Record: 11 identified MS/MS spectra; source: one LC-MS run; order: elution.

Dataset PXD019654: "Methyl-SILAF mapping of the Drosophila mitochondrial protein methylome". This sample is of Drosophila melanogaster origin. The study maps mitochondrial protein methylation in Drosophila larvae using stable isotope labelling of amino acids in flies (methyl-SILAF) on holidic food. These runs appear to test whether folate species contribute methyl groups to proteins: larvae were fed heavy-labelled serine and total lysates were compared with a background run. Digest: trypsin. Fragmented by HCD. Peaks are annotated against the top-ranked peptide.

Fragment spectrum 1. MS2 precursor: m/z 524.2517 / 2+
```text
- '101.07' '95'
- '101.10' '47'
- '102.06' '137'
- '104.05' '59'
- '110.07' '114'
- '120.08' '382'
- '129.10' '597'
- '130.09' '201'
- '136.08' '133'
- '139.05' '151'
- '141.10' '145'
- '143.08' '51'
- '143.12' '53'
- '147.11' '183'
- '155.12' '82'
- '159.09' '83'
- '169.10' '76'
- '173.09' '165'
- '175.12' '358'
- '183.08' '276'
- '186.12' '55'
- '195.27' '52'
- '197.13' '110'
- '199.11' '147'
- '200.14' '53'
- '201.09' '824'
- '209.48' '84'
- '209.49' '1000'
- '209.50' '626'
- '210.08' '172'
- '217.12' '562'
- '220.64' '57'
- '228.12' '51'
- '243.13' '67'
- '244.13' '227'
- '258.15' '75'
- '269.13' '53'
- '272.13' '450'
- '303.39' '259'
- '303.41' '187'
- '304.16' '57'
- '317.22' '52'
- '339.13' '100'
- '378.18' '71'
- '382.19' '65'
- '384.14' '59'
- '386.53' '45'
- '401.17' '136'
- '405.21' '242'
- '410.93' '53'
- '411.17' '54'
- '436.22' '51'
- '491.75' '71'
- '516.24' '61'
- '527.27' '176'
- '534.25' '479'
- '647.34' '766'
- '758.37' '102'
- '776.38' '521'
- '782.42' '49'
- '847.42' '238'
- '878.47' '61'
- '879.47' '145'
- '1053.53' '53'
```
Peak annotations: y1 +R (175.12); y2 +E (304.16); y3 +T (405.21); y4 +E (534.25); y5 +I (647.34); y6 +E (776.38); y7 +A (847.42); b2 +(fo)-TA (201.09); b3 +A (272.13); b4 +E (401.17); y4-H2O (516.24); y6-H2O (758.37); b2-H2O (183.08); a1 (102.06); a2 (173.09); a3 (244.13); int. AA (143.08); int. EI (243.13)
Rank 1: (fo)-TAAEIETER
Probability: 85%
Precursor mass error: +0.8 ppm; Intensity explained: 42%

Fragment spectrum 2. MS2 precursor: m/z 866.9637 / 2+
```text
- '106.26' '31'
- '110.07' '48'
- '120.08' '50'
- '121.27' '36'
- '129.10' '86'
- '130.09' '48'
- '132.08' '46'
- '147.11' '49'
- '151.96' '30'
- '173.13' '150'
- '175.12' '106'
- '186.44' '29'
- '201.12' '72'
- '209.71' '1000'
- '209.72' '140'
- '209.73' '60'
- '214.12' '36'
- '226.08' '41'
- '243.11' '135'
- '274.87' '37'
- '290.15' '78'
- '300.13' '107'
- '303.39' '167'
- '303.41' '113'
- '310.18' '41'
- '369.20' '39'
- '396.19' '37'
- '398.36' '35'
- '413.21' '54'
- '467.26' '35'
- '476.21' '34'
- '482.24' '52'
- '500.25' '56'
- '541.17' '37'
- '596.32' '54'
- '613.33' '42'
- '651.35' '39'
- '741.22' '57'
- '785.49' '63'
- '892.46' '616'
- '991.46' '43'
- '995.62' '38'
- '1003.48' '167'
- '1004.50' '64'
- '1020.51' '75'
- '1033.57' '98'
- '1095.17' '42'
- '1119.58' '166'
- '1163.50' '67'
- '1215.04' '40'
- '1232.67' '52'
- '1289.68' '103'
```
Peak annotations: y1 +K (147.11); y2 +Y (310.18); y5 +NLN (651.35); y8 +PGS (892.46); y9 +Q (1020.51); y10 +V (1119.58); y11 +I (1232.67); y12 +G (1289.68); b2 +TV (201.12); b5 +NQG (500.25); b6 +I (613.33); y1-H2O (129.10); y1-NH3 (130.09); y9-NH3 (1003.48); b5-H2O (482.24); a2 (173.13); int. NQG (300.13); int. NQGI (413.21)
Rank 1: TVNQGIVQPGSNLNYK picked at isotope +1
Probability: 99%
Intensity explained: 40%; Organism: Drosophila melanogaster

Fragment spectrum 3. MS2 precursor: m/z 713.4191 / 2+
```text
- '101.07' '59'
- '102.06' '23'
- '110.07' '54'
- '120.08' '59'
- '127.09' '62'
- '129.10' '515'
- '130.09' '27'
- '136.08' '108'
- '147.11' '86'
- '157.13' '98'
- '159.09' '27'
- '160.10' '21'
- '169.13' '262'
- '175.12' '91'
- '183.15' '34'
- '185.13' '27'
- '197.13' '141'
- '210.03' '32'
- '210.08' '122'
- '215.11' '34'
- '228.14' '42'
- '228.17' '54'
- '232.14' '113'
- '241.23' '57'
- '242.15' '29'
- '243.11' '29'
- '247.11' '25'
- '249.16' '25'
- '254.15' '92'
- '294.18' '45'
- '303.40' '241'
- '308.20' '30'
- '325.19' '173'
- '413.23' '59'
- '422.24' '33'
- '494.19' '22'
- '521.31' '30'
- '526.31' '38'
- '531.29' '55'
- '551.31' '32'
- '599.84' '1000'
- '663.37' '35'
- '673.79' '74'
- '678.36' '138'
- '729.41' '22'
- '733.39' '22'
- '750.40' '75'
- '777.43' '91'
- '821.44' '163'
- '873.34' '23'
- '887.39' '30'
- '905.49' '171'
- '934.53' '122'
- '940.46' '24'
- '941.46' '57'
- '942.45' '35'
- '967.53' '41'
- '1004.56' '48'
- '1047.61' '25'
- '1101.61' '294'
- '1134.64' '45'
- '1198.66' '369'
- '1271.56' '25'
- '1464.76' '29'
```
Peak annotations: y1 +R (175.12); y2 +G (232.14); y5 +GLE (531.29); y6 +F (678.36); y7 +V (777.43); y8 +Q (905.49); y9 +V (1004.56); y10 +P (1101.61); y10^2 (551.31); y11 +P (1198.66); y11^2 (599.84); b2 +VK (228.17); y2-NH3 (215.11); b3-NH3 (308.20); int. PV-CO (169.13); int. PV (197.13); int. VQ (228.14); int. PPV (294.18); int. PVQ (325.19); int. PPVQ (422.24); int. PPVQV (521.31); Imm-Q (101.07); Imm-E (102.06); Imm-F (120.08)
Rank 1: VKPPVQVFGLEGR
Probability: 99%
Precursor mass error: +6.8 ppm; Intensity explained: 56%; Organism: Drosophila melanogaster

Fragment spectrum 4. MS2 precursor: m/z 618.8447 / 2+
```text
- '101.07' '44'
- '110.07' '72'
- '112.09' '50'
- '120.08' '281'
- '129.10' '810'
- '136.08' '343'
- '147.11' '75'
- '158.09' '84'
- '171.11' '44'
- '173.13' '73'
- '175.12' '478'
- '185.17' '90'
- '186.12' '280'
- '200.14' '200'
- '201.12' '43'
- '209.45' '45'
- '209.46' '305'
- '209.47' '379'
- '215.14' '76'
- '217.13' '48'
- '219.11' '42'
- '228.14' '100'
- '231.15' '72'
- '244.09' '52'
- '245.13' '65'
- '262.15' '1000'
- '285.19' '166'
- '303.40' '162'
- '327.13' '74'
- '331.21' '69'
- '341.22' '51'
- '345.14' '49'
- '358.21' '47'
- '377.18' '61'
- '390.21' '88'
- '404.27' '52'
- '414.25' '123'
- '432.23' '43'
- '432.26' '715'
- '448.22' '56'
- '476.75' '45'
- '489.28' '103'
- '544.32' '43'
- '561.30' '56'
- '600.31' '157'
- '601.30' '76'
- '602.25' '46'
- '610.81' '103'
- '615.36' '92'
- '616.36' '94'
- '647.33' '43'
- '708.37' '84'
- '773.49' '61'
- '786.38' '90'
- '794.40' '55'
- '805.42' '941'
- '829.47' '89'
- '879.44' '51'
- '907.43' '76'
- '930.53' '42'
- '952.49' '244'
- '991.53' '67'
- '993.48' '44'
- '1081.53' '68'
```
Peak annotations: y1 +R (175.12); y2 +S (262.15); y3 +N(deam) (377.18); y4 +A (448.22); y5 +L (561.30); y6 +F (708.37); y7 +P (805.42); y8 +F (952.49); y8^2 (476.75); b3 +VGK (285.19); b4 +F (432.26); y1-NH3 (158.09); y2-NH3 (245.13); b4-H2O (414.25); a2 (129.10); a4 (404.27); int. GK (186.12); int. PFL (358.21); Imm-R-NH3 (112.09); Imm-F (120.08)
Rank 1: VGKFPFLAN(deam)SR
Probability: 99%
Precursor mass error: +6.9 ppm; Intensity explained: 58%; Organism: Drosophila melanogaster

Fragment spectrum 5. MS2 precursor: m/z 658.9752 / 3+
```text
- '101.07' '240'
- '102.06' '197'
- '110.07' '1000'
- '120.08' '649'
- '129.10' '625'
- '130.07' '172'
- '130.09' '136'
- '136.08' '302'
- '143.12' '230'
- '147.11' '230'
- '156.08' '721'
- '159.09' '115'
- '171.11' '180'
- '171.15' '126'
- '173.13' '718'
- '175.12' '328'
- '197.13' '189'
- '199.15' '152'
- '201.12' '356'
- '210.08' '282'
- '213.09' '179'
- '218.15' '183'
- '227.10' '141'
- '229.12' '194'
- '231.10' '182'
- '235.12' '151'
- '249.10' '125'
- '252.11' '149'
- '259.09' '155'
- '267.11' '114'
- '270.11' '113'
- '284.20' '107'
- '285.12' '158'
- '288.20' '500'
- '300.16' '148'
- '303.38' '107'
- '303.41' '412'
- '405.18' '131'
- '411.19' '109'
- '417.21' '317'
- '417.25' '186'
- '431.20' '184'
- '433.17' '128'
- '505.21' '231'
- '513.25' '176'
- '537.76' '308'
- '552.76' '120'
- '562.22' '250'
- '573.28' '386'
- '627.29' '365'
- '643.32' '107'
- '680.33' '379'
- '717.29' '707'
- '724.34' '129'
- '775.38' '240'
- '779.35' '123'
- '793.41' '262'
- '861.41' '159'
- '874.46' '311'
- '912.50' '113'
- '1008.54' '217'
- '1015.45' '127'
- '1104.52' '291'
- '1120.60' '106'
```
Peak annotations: y1 +H (156.08); y2 +E (285.12); y4 +GY (505.21); y6 +PD (717.29); y9 +NAL (1015.45); b2 +(fo)-SL (229.12); b4 +FH (513.25); b5 +N (627.29); b6 +P (724.34); b7 +H (861.41); b7^2 (431.20); b9^2 +VN (537.76); b10^2 +A (573.28); y2-H2O (267.11); a2 (201.12); int. PDG (270.11); int. PDGY (433.17); int. PDGYE (562.22); Imm-E (102.06); Imm-H (110.07); Imm-F (120.08); Imm-Y (136.08)
Rank 1: (fo)-SLFHNPHVNALPDGYEH
Probability: 85%
Precursor mass error: +0.9 ppm; Intensity explained: 43%; Organism: Drosophila melanogaster

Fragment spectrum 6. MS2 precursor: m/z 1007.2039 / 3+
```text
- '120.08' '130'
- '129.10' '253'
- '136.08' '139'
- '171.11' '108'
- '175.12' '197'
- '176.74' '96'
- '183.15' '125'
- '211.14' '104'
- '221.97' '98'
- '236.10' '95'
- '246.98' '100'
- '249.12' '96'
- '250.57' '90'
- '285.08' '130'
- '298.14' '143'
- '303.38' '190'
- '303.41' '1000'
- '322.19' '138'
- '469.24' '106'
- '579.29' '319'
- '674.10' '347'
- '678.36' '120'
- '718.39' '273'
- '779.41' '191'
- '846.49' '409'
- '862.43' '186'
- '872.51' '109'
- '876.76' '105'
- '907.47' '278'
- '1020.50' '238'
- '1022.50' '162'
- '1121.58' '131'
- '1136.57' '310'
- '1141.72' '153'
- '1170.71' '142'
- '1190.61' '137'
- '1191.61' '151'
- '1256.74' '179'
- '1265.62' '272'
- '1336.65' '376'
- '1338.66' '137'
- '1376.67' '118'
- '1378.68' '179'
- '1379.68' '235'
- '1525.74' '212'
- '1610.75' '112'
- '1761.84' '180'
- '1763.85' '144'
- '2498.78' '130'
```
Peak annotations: y1 +R (175.12); y2 +F (322.19); y4 +EQ (579.29); y5 +V (678.36); y6 +T (779.41); y7 +Q (907.47); y9 +TQ (1136.57); y10 +E (1265.62); y11 +A (1336.65); y15 (1761.84); b6 (718.39); b7 +K (846.49); b11 (1256.74); int. PAE (298.14); Imm-F (120.08)
Rank 1: RFLEATKPLLSPAEQAETQQTVEQFR picked at isotope +2
Probability: 90%
Intensity explained: 37%; Organism: Drosophila melanogaster

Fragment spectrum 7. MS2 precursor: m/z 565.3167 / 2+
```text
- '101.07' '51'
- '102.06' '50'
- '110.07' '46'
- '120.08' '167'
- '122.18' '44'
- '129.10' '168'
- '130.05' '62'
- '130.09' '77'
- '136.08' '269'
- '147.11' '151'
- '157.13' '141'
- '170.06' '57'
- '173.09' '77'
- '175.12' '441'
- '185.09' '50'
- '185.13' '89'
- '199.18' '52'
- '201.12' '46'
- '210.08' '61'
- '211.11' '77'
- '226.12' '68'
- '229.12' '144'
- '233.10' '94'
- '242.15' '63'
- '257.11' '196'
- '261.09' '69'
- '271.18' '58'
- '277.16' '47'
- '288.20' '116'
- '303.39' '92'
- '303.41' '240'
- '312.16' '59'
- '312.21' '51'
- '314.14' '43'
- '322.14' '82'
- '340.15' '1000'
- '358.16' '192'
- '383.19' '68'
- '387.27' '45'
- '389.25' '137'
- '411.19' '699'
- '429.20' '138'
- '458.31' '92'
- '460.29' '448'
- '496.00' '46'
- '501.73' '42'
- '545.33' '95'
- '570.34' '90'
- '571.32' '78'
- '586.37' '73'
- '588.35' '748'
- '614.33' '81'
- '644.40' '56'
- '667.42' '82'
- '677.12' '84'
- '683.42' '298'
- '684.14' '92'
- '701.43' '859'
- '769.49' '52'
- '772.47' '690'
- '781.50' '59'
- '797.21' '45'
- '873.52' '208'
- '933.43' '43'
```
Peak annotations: y1 +R (175.12); y2 +I (288.20); y3 +T (389.25); y4 +A (460.29); y5 +Q (588.35); y6 +L (701.43); y7 +A (772.47); y8 +T (873.52); b2 +(fo)-DL (257.11); b3 +T (358.16); b4 +A (429.20); y2-NH3 (271.18); y5-H2O (570.34); y5-NH3 (571.32); y6-H2O (683.42); b3-H2O (340.15); b4-H2O (411.19); a2 (229.12); int. AL-CO (157.13); int. TA (173.09); int. AL (185.13); int. LQ (242.15); Imm-Q (101.07)
Rank 1: (fo)-DLTALQATIR
Probability: 90%
Precursor mass error: +4.4 ppm; Intensity explained: 68%; Organism: Drosophila melanogaster

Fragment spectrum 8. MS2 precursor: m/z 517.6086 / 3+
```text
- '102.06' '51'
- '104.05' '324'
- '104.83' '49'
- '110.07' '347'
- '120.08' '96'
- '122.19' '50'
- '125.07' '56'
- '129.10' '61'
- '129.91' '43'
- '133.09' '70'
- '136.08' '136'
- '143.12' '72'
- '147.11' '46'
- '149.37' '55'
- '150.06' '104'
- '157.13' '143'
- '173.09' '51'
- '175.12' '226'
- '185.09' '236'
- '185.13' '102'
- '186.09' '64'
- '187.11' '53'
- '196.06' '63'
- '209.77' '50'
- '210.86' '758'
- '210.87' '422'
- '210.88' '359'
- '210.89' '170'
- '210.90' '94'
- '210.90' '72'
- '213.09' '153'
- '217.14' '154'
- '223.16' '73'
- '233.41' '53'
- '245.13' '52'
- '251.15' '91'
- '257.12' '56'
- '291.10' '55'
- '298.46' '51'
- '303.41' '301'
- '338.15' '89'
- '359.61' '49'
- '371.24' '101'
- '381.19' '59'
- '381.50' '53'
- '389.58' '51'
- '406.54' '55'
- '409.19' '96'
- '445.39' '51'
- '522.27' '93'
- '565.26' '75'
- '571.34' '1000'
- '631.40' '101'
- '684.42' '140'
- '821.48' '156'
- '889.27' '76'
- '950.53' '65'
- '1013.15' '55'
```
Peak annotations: y1 +R (175.12); y4 +PWL (571.34); y5 +I (684.42); y6 +H (821.48); y7 +E (950.53); b2 +DP (213.09); a2 (185.09); int. AEH (338.15); int. AAEH (409.19); Imm-E (102.06); Imm-M (104.05); Imm-H (110.07)
Rank 1: DPMIAAEHIPWLR picked at isotope +2
Probability: 99%
Intensity explained: 37%

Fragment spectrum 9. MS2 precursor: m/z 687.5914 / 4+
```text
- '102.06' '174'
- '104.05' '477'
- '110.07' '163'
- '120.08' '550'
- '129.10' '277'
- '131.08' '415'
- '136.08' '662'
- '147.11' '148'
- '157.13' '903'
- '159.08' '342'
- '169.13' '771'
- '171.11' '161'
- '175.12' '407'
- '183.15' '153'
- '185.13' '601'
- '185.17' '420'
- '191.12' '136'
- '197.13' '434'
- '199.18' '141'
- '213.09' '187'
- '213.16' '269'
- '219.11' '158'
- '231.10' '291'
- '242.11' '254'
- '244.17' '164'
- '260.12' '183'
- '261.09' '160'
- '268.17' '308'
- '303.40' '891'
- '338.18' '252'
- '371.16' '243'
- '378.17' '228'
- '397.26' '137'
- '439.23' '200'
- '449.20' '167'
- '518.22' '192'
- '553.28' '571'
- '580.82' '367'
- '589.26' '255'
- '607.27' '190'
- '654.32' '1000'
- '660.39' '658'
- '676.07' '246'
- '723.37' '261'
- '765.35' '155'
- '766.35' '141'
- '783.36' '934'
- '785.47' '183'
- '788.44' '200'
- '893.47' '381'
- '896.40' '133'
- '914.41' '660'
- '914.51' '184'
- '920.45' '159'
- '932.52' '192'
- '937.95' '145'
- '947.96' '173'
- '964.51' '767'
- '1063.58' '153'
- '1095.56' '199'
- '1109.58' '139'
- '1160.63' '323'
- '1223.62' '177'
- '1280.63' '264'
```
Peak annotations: y1 +R (175.12); y2 +Y (338.18); y3 +T (439.23); y4 +N (553.28); y5 +T (654.32); y6 +E (783.36); y7 +M (914.41); y10 +PLV (1223.62); y11 +G (1280.63); b2 +SA (159.08); b3 +T (260.12); b6 +EFA (607.27); y6-H2O (765.35); y6-NH3 (766.35); y7-H2O (896.40); b3-H2O (242.11); b4-H2O (371.16); b5-H2O (518.22); b6-H2O (589.26); a2 (131.08); int. AI-CO (157.13); int. AI (185.13); int. LV-CO (185.17); int. FA-CO (191.12); int. TE-H2O (213.09); int. LV (213.16); int. FA (219.11); int. TE (231.10); int. ME (261.09); int. GPL (268.17); int. TEF (378.17); int. ATEF (449.20); Imm-E (102.06); Imm-M (104.05); Imm-H (110.07); Imm-F (120.08); Imm-Y (136.08)
Rank 1: SATEFAINYVNTH(ox)GPLVMETNTYR picked at isotope +3
Probability: 85%
Intensity explained: 62%

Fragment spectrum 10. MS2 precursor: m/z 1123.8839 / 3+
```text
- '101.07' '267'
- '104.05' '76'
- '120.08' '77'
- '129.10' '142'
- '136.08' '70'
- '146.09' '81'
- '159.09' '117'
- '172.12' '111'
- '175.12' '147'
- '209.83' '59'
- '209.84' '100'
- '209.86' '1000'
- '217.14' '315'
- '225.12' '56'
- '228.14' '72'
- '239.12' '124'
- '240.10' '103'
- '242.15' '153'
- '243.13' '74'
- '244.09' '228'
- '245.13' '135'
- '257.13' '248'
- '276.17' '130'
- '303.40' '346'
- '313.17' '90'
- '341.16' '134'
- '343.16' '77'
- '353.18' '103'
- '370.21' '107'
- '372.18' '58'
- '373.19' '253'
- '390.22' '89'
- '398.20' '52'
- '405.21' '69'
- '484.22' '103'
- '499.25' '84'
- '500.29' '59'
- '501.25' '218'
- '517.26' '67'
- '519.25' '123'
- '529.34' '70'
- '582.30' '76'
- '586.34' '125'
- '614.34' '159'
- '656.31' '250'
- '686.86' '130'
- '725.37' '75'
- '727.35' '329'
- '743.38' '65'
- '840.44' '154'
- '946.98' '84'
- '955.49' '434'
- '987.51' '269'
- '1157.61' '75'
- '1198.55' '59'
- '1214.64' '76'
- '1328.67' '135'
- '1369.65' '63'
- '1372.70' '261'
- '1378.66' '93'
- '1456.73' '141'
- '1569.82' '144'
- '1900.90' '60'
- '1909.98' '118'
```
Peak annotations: y1 +R (175.12); y2 +T (276.17); y3 +E (405.21); y4 +N (519.25); y5 +H (656.31); y6 +A (727.35); y7 +I (840.44); y8 +F (987.51); y10 +GI (1157.61); y11 +G (1214.64); y12 +N (1328.67); y13 +Q (1456.73); y14 +I (1569.82); y17 +PGW (1909.98); y17^2 (955.49); b2 +ML (245.13); b3 +Q (373.19); b4 +Q (501.25); b5 +L (614.34); b6 +E (743.38); y17-NH3^2 (946.98); y24-NH3^2 (1369.65); b4-NH3 (484.22); b6-H2O (725.37); a2 (217.14); a5 (586.34); int. LE-H2O (225.12); int. GGI (228.14); int. LQ (242.15); int. LE (243.13); int. NE (244.09); int. QQ (257.13); int. PGW (341.16); int. LQQ (370.21); int. LEE (372.18); int. QQLE (499.25); int. PGWIQ (582.30); Imm-Q (101.07); Imm-M (104.05); Imm-F (120.08); Imm-W (159.09)
Rank 1: MLQQLEEETELDPGWIQNGGIFIAHNETR picked at isotope +1
Probability: 99%
Intensity explained: 64%

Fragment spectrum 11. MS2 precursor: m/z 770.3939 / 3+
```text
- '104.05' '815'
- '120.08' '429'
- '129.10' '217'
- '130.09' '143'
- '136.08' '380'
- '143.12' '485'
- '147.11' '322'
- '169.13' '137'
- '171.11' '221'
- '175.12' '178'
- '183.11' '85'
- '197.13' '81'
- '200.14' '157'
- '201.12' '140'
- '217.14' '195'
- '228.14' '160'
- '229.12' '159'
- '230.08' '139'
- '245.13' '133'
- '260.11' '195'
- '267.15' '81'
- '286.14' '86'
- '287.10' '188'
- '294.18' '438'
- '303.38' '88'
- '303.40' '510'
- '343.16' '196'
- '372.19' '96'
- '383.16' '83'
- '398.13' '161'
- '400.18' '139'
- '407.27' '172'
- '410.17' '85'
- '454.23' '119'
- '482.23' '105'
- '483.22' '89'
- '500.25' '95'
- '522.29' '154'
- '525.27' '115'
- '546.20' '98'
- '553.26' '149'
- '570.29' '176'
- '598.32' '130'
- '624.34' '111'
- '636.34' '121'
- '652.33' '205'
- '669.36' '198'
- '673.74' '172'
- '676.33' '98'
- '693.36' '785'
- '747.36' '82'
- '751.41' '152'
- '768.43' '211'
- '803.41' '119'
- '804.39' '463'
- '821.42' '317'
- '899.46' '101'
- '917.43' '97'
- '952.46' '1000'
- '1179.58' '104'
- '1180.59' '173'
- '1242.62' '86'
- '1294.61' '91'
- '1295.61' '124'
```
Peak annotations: y1 +K (147.11); y2 +F (294.18); y3 +I (407.27); y4 +D (522.29); y5 +N (636.34); y6 +G (693.36); y7 +Q (821.42); y8 +M (952.46); y11 +GGI (1179.58); y12 +D (1294.61); b2 +AV (171.11); b3 +G (228.14); b4 +D (343.16); b6 +NL (570.29); b7 +V (669.36); b8 +V (768.43); b9 +M (899.46); y1-H2O (129.10); y1-NH3 (130.09); y6-NH3 (676.33); y7-H2O (803.41); y7-NH3 (804.39); b6-NH3 (553.26); b7-NH3 (652.33); b8-NH3 (751.41); a2 (143.12); a3 (200.14); int. LD-CO (201.12); int. ML-CO (217.14); int. LD (229.12); int. DN (230.08); int. ML (245.13); int. MQ (260.11); int. LDG (286.14); int. GDN (287.10); int. GDNL (400.18); Imm-M (104.05); Imm-F (120.08); y11 isotope (1180.59); y12 isotope (1295.61)
Rank 1: AVGDNLVVMLDGGIMQGNDIFK picked at isotope +3
Probability: 99%
Intensity explained: 75%